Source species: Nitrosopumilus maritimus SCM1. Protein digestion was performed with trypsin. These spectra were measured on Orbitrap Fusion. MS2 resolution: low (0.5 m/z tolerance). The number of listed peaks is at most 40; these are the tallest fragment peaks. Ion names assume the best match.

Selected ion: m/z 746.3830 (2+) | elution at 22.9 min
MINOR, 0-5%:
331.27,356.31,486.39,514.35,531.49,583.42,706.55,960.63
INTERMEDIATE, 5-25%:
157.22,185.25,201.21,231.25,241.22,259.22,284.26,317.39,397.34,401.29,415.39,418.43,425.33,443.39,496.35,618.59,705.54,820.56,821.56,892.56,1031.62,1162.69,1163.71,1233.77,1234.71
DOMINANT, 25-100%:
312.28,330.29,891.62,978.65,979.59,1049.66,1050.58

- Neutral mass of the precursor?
  1490.751 Da, where the mass equals 2 times (m/z − 1.00728).

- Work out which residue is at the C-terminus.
  Lysine, symbol K.

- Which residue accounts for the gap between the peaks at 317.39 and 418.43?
  With a residue mass of 101.05, threonine (T) matches the gap of 101.04.

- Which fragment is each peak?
  a2 231.25
b2-18 241.22
b2 259.22
b3-18 312.28
y3 317.39
b3 330.29
y4-17 401.29
a4 415.39
y4 418.43
b4-18 425.33
b4 443.39
a5 486.39
b5-18 496.35
b5 514.35
y5 531.49
b6-18 583.42
y6 618.59
y7 705.54
y7 M+1 706.55
y8 820.56
y8 M+1 821.56
y9 891.62
y9 M+1 892.56
y10-18 960.63
y10 978.65
y10 M+1 979.59
y11-18 1031.62
y11 1049.66
y11 M+1 1050.58
y12 1162.69
y12 M+1 1163.71
y13 1233.77
y13 M+1 1234.71

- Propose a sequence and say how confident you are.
  EEALASADSSITGLK [near certain]

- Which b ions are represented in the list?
  b2, b3, b4 and b5.

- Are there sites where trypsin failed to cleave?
  None.

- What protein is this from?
  Vinylacetyl-CoA Delta-isomerase (Nmar_0207, A9A1Y2), residues 58 to 72.